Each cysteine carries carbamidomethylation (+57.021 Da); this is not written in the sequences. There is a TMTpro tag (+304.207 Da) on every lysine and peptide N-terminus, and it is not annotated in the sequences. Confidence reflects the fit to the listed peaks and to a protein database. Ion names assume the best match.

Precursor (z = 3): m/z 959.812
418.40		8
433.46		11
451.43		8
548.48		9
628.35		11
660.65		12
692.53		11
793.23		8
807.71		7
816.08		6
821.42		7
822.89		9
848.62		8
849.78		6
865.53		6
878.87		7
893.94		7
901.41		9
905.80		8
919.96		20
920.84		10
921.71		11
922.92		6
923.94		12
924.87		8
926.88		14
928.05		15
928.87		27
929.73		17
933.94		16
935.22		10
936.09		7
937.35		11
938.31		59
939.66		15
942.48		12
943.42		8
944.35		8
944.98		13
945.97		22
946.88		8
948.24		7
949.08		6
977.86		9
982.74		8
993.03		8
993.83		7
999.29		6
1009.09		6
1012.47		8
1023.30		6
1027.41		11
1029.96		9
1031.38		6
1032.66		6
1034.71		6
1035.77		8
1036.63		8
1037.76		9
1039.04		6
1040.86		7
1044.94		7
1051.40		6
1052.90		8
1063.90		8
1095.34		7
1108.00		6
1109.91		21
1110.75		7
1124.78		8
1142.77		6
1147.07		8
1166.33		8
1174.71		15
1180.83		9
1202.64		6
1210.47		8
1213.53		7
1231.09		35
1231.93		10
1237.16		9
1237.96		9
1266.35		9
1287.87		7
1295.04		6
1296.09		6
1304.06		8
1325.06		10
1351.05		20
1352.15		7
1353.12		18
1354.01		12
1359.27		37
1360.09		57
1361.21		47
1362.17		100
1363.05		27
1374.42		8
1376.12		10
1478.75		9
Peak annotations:
ion	m/z
b1	418.40
y6(2+)	433.46
y10(2+)	692.53
y6	865.53
b14(2+)	942.48
y18(2+)	1109.91
b8	1180.83
Peptide: LLEFSSAQGQEELFEYCNRPR
Reliability: 90%
Intensity explained: 6%
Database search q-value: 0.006
Protein: NADPH-dependent diflavin oxidoreductase 1 (NDOR1, Q9UHB4)
Location: 330-350
Organism: Homo sapiens

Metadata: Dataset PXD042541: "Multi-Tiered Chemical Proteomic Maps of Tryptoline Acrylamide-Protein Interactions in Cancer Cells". organism=Homo sapiens. Experimental condition: strain: Ramos; material: cells. Proteins were digested with trypsin. Note that fragmentation was by CID. Fragments were measured at unit resolution, so match them within 0.5 m/z.